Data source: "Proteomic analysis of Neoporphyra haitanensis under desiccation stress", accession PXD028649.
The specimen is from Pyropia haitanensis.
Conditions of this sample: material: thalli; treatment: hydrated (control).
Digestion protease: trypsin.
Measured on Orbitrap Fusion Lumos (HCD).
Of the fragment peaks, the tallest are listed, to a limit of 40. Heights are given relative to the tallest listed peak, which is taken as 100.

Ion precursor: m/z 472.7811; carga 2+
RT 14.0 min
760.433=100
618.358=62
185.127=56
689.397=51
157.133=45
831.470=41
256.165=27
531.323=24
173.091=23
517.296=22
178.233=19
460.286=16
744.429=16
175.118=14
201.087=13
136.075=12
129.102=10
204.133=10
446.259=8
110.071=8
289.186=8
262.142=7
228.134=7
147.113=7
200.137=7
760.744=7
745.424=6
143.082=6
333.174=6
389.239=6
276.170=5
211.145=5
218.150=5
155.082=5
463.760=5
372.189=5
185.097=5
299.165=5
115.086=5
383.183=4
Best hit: LAAASAAITR
Probability: 99%
Mods: none
Elemental formula: C40H73N13O13
Calculated monoisotopic mass: 943.5451 Da
Backbone bonds with an ion: 8 of 9
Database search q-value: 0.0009
Source protein: Uncharacterized protein (I4F81_010888, A0ACC3CDQ0)
Location: 448-457
Residues whose order the peaks leave open: A7-I8
Fragment matches: 115.086 int. AA-CO, 143.082 int. AA, 157.133 a2, 175.118 y1, 185.127 b2, 256.165 b3, 276.170 y2, 460.286 y4, 531.323 y5, 618.358 y6, 689.397 y7, 760.433 y8, 831.470 y9